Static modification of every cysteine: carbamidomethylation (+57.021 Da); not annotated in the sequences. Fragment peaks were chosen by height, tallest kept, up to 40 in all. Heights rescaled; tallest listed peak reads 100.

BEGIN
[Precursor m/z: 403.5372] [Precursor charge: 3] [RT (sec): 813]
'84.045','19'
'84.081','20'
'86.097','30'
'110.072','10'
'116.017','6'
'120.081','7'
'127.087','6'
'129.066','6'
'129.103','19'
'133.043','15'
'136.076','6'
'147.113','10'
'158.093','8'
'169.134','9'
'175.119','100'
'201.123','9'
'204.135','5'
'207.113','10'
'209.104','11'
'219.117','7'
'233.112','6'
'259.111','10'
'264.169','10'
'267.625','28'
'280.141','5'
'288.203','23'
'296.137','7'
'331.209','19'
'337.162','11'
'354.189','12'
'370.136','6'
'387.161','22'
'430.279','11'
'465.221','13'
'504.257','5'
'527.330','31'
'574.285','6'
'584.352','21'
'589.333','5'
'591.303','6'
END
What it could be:
- HAAGQCGPVGVR: almost certain
Mods: only the fixed ones
Formula: C49H81N19O15S
Theoretical neutral mass: 1207.5880 Da
Backbone bonds with an ion: 9 of 11
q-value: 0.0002
From protein: Retinoic acid receptor RXR-beta (RXRB, P28702)
Protein's organism: Homo sapiens
Precursor neutral mass: 1207.590 Da
Assigned peaks: 84.045 (imm(Q-NH3)), 110.072 (imm(H)), 129.066 (int. AG), 133.043 (imm(C(cam))), 158.093 (y1-NH3), 175.119 (y1), 209.104 (b2), 233.112 (b5(2+)), 264.169 (y5(2+)), 280.141 (b3), 331.209 (y3), 337.162 (b4), 430.279 (y4), 465.221 (b5), 527.330 (y5), 584.352 (y6)

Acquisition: The specimen is from Homo sapiens. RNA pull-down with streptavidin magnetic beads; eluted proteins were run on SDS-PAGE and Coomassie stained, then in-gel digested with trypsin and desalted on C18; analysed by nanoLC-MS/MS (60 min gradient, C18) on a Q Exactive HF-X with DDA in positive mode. The peptides result from digestion with trypsin. Dissociation method: HCD.